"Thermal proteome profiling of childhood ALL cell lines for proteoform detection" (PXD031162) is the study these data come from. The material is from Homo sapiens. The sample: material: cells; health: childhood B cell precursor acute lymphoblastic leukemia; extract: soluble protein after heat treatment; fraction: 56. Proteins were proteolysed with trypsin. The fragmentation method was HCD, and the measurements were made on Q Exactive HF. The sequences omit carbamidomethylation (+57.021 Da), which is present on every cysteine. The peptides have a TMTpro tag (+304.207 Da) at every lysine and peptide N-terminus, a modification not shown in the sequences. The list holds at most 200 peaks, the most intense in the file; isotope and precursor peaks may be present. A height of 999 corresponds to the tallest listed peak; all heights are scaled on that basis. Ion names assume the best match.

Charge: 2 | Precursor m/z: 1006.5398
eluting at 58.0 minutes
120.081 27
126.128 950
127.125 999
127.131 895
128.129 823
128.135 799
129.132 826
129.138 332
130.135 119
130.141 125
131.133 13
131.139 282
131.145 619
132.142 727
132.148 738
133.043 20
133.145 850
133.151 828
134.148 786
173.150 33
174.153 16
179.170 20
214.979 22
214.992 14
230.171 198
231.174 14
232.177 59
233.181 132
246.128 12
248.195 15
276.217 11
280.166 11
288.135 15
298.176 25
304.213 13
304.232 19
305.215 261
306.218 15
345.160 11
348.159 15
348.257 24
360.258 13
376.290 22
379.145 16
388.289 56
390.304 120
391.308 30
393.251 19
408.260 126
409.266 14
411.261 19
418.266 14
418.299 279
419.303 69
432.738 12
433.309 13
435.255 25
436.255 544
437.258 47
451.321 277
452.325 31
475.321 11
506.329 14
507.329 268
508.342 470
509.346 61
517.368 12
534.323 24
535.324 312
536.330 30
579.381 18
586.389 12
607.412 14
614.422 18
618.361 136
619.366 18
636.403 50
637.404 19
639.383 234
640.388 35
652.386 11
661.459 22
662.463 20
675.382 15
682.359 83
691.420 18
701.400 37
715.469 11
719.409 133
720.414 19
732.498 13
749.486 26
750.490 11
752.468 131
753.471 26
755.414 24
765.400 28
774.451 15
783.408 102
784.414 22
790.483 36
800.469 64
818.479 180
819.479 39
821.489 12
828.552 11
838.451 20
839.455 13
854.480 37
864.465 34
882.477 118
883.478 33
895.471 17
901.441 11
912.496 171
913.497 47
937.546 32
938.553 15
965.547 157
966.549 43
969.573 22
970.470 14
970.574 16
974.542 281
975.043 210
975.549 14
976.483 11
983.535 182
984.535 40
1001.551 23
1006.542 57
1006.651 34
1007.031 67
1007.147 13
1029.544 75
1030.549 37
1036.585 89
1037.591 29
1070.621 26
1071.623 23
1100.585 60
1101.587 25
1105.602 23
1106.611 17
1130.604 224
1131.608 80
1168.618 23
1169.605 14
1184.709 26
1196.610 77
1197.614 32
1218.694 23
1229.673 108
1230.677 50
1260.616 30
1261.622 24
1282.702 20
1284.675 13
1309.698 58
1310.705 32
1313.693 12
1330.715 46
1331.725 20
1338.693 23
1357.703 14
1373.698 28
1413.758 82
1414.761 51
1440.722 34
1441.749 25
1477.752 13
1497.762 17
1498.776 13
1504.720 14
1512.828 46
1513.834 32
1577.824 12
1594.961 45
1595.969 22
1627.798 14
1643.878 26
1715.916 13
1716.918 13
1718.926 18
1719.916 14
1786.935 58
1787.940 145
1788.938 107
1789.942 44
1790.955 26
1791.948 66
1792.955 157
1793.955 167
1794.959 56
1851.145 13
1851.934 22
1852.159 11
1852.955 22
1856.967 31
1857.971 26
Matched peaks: 451.32 [y1] | 508.34 [y2] | 639.38 [y3] | 752.47 [y4] | 912.50 [y5] | 983.54 [y6] | 1130.60 [y7] | 1229.67 [y8] | 1330.72 [y9] | 1477.75 [y10] | 436.26 [b1] | 535.32 [b2] | 682.36 [b3] | 783.41 [b4] | 882.48 [b5] | 1029.54 [b6] | 1100.59 [b7] | 1260.62 [b8] | 1373.70 [b9] | 433.31 [y1-H2O] | 895.47 [y5-NH3] | 1313.69 [y9-NH3] | 1413.76 [y10-CH4SO] | 1512.83 [y11-CH4SO] | 618.36 [b3-CH4SO] | 719.41 [b4-CH4SO] | 765.40 [b4-H2O] | 818.48 [b5-CH4SO] | 864.47 [b5-H2O] | 965.55 [b6-CH4SO] | 1036.59 [b7-CH4SO] | 1196.61 [b8-CH4SO] | 1309.70 [b9-CH4SO] | 1497.76 [b11-CH4SO] | 408.26 [a1] | 507.33 [a2] | 755.41 [a4] | 854.48 [a5] | 1001.55 [a6] | 974.54 [p-CH4SO^2+] | 1006.54 [p^2+] | 345.16 [internal-ACL] | 348.16 [internal-VM[Oxidation]T] | 379.15 [internal-FAC] | 120.08 [immonium F] | 133.04 [immonium C(cam)] | 305.22 [whole tag] | 126.13 [tag reporter] | 127.13 [tag reporter] | 127.13 [tag reporter] | 128.13 [tag reporter] | 128.14 [tag reporter] | 129.13 [tag reporter] | 129.14 [tag reporter] | 130.14 [tag reporter] | 130.14 [tag reporter] | 131.13 [tag reporter] | 131.14 [tag reporter] | 131.15 [tag reporter] | 132.14 [tag reporter] | 132.15 [tag reporter] | 133.15 [tag reporter] | 133.15 [tag reporter] | 134.15 [tag reporter] | 306.22 [whole tag M+1] | 409.27 [a1 M+1] | 437.26 [b1 M+1] | 452.33 [y1 M+1] | 509.35 [y2 M+1] | 536.33 [b2 M+1] | 619.37 [b3-CH4SO M+1] | 640.39 [y3 M+1] | 720.41 [b4-CH4SO M+1] | 753.47 [y4 M+1] | 784.41 [b4 M+1] | 819.48 [b5-CH4SO M+1] | 883.48 [b5 M+1] | 913.50 [y5 M+1] | 966.55 [b6-CH4SO M+1] | 975.04 [p-CH4SO^2+ M+1] | 975.55 [p-CH4SO^2+ M+2] | 984.54 [y6 M+1] | 1030.55 [b6 M+1] | 1037.59 [b7-CH4SO M+1] | 1101.59 [b7 M+1] | 1131.61 [y7 M+1] | 1197.61 [b8-CH4SO M+1] | 1230.68 [y8 M+1] | 1261.62 [b8 M+1] | 1310.71 [b9-CH4SO M+1] | 1331.73 [y9 M+1] | 1414.76 [y10-CH4SO M+1] | 1498.78 [b11-CH4SO M+1] | 1513.83 [y11-CH4SO M+1]
Match: MVM[Oxidation]TVFACLMGK
Certainty: 99%
PTMs: oxidation on M3
Chemical formula: C76[13C]14H152N16[15N]4O22S4
Calculated monoisotopic mass: 2011.0624 Da
Precursor mass error: +1.3 ppm
Intensity explained: 83%
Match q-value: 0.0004
Order not fixed by the main ion series: none